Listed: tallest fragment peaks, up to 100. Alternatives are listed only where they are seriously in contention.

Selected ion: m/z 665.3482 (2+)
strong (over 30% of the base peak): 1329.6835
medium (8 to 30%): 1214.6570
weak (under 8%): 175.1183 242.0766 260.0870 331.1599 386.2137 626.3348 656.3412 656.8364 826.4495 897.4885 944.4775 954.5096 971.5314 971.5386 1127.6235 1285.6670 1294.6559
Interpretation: DSGVGASLTRPNR, 0.99
Calculated monoisotopic mass: 1328.6797 Da
Bond coverage: 6 of 12
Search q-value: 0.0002
Precursor neutral mass: 1328.682 Da
Fragment ions:
175.1183,y1
386.2137,y3
971.5386,y9
1127.6235,y11
1214.6570,y12
260.0870,b3
944.4775,b10
626.3348,y5-NH3
826.4495,y7-NH3
897.4885,y8-NH3
954.5096,y9-NH3
242.0766,b3-H2O
656.3412,precursor-H2O^2
656.8364,precursor-NH3^2
1329.6835,precursor

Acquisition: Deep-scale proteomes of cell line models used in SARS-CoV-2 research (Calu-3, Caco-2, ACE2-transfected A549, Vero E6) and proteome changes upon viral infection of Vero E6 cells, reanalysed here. Protease used: trypsin. Measured on Orbitrap Fusion Lumos.